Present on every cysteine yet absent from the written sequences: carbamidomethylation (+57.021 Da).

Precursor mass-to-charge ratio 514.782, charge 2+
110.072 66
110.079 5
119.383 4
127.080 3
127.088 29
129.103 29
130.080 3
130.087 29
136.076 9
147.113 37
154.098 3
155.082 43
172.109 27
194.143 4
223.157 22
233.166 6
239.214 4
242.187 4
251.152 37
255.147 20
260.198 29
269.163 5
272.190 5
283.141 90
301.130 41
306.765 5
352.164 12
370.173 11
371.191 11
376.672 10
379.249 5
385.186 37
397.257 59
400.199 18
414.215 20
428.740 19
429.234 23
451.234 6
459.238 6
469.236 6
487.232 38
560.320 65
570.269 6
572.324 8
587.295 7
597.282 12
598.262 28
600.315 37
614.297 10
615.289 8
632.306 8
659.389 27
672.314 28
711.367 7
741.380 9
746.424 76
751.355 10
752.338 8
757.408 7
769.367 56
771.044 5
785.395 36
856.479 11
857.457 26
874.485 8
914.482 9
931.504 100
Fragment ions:
imm(H): 110.07
a2: 127.09
y1-H2O: 129.10
y1-NH3: 130.09
imm(Y): 136.08
y1: 147.11
b2: 155.08
internal-HI-CO: 223.16
y2-H2O: 242.19
internal-HI: 251.15
a3: 255.15
y2: 260.20
b3: 283.14
internal-YH: 301.13
b4-H2O: 352.16
b4: 370.17
b7-NH3²⁺: 376.67
y3-H2O: 379.25
b7²⁺: 385.19
y3: 397.26
internal-VYH: 400.20
internal-YHI: 414.22
y7-H2O²⁺: 428.74
y7-NH3²⁺: 429.23
b5-H2O: 451.23
internal-SVYH: 487.23
y4: 560.32
b6-H2O: 614.30
b6: 632.31
y5: 659.39
y6: 746.42
b7-H2O: 751.36
b7-NH3: 752.34
b7: 769.37
y7-H2O: 856.48
y7-NH3: 857.46
y7: 874.49
y8-NH3: 914.48
y8: 931.50
Sequences that fit:
1) PGQSVYHIK [high]
Elemental formula: C47H73N13O13
Intensity explained: 80%
Cleavages seen: 8 of 8
Taxon: Homo sapiens

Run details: Sample origin: Homo sapiens. Fragmentation used: HCD.